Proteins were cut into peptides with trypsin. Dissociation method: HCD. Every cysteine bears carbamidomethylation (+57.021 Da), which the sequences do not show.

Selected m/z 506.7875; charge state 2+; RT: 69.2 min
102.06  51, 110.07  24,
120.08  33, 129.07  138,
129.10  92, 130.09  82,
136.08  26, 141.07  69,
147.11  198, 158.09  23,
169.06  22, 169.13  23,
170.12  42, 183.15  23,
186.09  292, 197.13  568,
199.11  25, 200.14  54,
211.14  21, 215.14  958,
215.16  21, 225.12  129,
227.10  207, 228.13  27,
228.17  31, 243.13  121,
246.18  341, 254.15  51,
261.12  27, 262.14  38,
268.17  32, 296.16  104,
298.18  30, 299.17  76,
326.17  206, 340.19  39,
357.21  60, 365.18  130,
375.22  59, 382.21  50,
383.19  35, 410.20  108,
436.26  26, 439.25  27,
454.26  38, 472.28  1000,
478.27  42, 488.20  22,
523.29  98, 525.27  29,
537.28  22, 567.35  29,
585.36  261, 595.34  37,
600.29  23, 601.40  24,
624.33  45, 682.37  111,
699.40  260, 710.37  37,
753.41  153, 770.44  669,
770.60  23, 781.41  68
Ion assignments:
102.06: a1
129.10: y1-18
130.09: y1-17
147.11: y1
158.09: internal-AN-28
183.15: internal-LP-28
186.09: internal-AN
199.11: internal-PE-28
200.14: internal-NL-28
211.14: internal-LP
215.14: a2
225.12: b2-18
227.10: internal-PE
228.13: internal-NL
228.17: y2-18
243.13: b2
246.18: y2
296.16: b3-18
299.17: internal-IAN
326.17: internal-PEV
340.19: internal-LPE
357.21: y3-18
375.22: y3
410.20: b4-18
439.25: internal-LPEV
454.26: y4-18
472.28: y4
523.29: b5-18
567.35: y5-18
585.36: y5
682.37: y6-17
699.40: y6
753.41: y7-17
770.44: y7
Top candidate: EIANLPEVK
Posterior probability: 99%
Molecular formula: C45H77N11O15 | Matched intensity: 77% | Bond coverage: 7 of 8 | Order not fixed by the main ion series: E1-I2